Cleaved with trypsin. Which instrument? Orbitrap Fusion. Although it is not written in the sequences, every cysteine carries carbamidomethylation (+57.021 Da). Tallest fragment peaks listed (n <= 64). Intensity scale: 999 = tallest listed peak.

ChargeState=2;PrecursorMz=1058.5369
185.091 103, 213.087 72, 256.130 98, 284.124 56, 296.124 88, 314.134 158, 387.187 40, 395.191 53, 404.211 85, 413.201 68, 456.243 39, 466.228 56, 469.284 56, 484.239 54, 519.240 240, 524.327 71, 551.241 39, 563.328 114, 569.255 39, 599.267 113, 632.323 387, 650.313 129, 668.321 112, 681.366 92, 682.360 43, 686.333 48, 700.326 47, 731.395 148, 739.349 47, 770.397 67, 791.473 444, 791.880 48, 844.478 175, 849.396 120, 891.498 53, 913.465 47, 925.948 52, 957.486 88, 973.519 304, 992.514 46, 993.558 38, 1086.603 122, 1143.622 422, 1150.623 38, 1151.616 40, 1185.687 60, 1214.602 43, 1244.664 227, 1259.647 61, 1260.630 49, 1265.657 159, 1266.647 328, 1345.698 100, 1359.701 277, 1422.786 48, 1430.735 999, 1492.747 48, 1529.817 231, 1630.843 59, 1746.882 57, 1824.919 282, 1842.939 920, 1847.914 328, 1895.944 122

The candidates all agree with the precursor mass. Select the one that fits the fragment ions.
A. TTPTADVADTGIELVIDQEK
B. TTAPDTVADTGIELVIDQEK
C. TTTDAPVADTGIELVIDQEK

TTAPDTVADTGIELVIDQEK (B). Tally of matched b and y ions: 14 for A, 16 for B and 14 for C.

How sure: almost certain
Fragment assignments: y3 +QEK at 404.211; y4 +D at 519.240; y5 +I at 632.323; y6 +V at 731.395; y7 +L at 844.478; y8 +E at 973.519; y9 +I at 1086.603; y10 +G at 1143.622; y11 +T at 1244.664; y12 +D at 1359.701; y13 +A at 1430.735; y14 +V at 1529.817; y15 +T at 1630.843; y17 +PD at 1842.939; y18^2+ +A at 957.486; b7 at 686.333; y3-NH3 at 387.187; y17-H2O at 1824.919; y17-NH3^2+ at 913.465; y18-H2O at 1895.944; b2-H2O at 185.091; b3-H2O at 256.130; b6-H2O at 569.255; b7-H2O at 668.321; b8-H2O at 739.349; internal PD at 213.087; internal APD at 284.124; internal PDT-H2O at 296.124; internal PDT at 314.134; internal PDTV at 413.201; internal VIDQ at 456.243; internal PDTVA at 484.239; internal PDTVAD at 599.267